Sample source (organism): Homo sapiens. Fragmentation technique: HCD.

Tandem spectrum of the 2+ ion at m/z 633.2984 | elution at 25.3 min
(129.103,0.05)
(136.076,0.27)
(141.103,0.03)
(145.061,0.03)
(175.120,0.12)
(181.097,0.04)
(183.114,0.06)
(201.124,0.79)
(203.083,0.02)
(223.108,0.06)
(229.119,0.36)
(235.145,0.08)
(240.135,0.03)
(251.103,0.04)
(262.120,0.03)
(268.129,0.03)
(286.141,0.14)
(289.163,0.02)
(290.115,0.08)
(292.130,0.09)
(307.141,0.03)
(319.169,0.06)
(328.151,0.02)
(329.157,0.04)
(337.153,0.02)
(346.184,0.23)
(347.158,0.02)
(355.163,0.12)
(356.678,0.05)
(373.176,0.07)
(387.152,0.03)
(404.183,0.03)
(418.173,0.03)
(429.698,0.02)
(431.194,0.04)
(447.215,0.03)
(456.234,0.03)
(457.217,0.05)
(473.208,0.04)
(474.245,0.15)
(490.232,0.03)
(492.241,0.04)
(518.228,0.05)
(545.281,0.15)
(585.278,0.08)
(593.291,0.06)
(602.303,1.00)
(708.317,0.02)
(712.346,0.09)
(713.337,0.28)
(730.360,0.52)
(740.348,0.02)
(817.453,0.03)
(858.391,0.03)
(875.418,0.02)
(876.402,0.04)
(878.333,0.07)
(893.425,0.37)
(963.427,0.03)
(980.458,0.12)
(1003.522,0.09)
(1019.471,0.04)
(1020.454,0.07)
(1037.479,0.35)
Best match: DLGSYQGAQGNR [very high]
Modifications: none
Elemental formula: C51H80N18O20
Matched intensity: 82%
From protein: ADP-ribosylation factor GTPase-activating protein 1 (ARFGAP1, Q8N6T3)
Species: Homo sapiens
Order taken from the database: D1-L2
Identified fragments:
(129.103,0.05) <n/a>
(136.076,0.27) <Y immonium>
(141.103,0.03) <n/a>
(145.061,0.03) <internal-GS>
(175.120,0.12) <y(1)>
(181.097,0.04) <n/a>
(183.114,0.06) <n/a>
(201.124,0.79) <a(2)>
(203.083,0.02) <n/a>
(223.108,0.06) <internal-SY-CO>
(229.119,0.36) <b(2)>
(235.145,0.08) <n/a>
(240.135,0.03) <n/a>
(251.103,0.04) <internal-SY>
(262.120,0.03) <n/a>
(268.129,0.03) <b(3)-H2O>
(286.141,0.14) <b(3)>
(289.163,0.02) <y(2)>
(290.115,0.08) <n/a>
(292.130,0.09) <internal-YQ>
(307.141,0.03) <n/a>
(319.169,0.06) <n/a>
(328.151,0.02) <n/a>
(329.157,0.04) <y(3)-NH3>
(337.153,0.02) <n/a>
(346.184,0.23) <y(3)>
(347.158,0.02) <n/a>
(355.163,0.12) <b(4)-H2O>
(356.678,0.05) <n/a>
(373.176,0.07) <b(4)>
(387.152,0.03) <n/a>
(404.183,0.03) <n/a>
(418.173,0.03) <n/a>
(429.698,0.02) <n/a>
(431.194,0.04) <n/a>
(447.215,0.03) <y(8)^2>
(456.234,0.03) <y(4)-H2O>
(457.217,0.05) <y(4)-NH3>
(473.208,0.04) <n/a>
(474.245,0.15) <y(4)>
(490.232,0.03) <n/a>
(492.241,0.04) <n/a>
(518.228,0.05) <b(5)-H2O>
(545.281,0.15) <y(5)>
(585.278,0.08) <y(6)-NH3>
(593.291,0.06) <n/a>
(602.303,1.00) <y(6)>
(708.317,0.02) <n/a>
(712.346,0.09) <n/a>
(713.337,0.28) <y(7)-NH3>
(730.360,0.52) <y(7)>
(740.348,0.02) <n/a>
(817.453,0.03) <n/a>
(858.391,0.03) <n/a>
(875.418,0.02) <n/a>
(876.402,0.04) <y(8)-NH3>
(878.333,0.07) <n/a>
(893.425,0.37) <y(8)>
(963.427,0.03) <y(9)-NH3>
(980.458,0.12) <y(9)>
(1003.522,0.09) <n/a>
(1019.471,0.04) <y(10)-H2O>
(1020.454,0.07) <y(10)-NH3>
(1037.479,0.35) <y(10)>